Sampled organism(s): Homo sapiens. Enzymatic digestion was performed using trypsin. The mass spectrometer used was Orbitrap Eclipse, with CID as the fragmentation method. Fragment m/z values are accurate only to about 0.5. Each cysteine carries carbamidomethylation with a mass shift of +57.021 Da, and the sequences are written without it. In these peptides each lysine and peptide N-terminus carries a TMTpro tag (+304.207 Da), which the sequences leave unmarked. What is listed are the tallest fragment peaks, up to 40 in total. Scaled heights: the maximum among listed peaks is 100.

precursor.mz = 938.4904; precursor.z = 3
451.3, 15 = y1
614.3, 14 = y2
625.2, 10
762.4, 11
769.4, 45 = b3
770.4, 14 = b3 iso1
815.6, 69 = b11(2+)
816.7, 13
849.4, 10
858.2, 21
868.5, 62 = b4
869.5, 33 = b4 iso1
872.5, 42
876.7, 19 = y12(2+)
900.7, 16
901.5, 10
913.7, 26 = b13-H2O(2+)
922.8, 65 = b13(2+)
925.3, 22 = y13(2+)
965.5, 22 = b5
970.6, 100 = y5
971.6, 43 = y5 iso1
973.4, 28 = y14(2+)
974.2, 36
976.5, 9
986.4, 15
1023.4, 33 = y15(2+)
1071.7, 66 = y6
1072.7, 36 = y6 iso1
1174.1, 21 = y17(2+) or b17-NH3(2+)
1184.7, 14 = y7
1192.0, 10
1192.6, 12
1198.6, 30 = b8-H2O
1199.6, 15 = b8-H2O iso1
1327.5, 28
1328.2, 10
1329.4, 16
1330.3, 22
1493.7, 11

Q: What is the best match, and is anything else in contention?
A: YWDVPPPGFEHITPMQYK
P(correct): 99%
Other candidates: none